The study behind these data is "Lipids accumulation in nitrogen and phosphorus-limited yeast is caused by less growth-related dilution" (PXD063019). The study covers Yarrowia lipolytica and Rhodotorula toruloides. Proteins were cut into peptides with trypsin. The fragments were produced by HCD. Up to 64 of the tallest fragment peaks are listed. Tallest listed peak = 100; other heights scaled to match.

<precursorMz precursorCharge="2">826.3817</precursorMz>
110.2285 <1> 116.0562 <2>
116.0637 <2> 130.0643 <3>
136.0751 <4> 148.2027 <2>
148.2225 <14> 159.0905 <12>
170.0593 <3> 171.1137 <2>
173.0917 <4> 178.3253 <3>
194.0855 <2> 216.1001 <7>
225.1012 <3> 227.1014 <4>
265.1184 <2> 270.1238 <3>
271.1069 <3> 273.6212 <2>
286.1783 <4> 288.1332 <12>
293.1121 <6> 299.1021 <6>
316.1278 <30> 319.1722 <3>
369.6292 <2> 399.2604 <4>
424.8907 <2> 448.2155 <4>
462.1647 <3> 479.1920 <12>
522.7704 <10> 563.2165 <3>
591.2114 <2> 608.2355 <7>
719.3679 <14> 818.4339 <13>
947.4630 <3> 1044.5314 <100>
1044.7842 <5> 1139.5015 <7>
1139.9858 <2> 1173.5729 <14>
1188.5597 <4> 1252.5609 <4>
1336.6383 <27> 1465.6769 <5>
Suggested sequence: WEYEPEVGTIEGSR
Confidence: very strong
Could also be: -
Chemical formula: C73H106N18O26; Precursor mass error: -2.2 ppm; Share of listed intensity explained: 72%; Backbone bonds with an ion: 8 of 13; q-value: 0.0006
Peak labels: y3 319.1722, y4 448.2155, y7 719.3679, y8 818.4339, y10 1044.5314, y10++ 522.7704, y11 1173.5729, y12 1336.6383, y13 1465.6769, b2 316.1278, b3 479.1920, b4 608.2355, a2 288.1332, int. EP 227.1014, int. EY-CO 265.1184, int. EY 293.1121, imm. Y 136.0751, imm. W 159.0905